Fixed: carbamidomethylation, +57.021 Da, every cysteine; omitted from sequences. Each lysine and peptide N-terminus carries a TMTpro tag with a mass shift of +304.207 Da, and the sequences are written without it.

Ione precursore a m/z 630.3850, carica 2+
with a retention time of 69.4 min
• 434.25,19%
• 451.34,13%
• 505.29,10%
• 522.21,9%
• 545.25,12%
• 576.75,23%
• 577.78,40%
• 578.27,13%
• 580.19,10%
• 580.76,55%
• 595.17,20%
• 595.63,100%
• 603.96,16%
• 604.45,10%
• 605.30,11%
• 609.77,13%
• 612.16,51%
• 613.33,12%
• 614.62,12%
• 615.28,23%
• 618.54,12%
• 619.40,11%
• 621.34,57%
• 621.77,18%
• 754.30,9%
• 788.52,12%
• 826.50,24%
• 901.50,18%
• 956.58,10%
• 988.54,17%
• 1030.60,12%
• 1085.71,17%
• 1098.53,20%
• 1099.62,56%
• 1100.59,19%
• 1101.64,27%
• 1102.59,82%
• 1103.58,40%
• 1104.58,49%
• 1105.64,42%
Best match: EAGLLLSPR
Est. probability: 90%
Chemical formula: C50[13C]7H99N13[15N]2O16 | Calculated monoisotopic mass: 1258.7570 Da | Bond coverage: 6 of 8 | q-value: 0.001 | Observed mass: 1258.755 Da | Residues the ladder does not order: G3-L5
Marked peaks:
434.25	b1
505.29	b2
621.34	precursor-H2O²⁺
788.52	b5
826.50	y8
901.50	b6
988.54	b7
1085.71	b8

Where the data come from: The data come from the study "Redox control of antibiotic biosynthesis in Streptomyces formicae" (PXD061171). Source organism: Streptomyces formicae. Conditions of this sample: material: whole-cell biomass; medium: SFM agar; time: 5 days growth. Peptides were produced with trypsin as the protease. Instrument used: Orbitrap Eclipse. Fragmentation used: CID. Fragment tolerance: 0.5 m/z.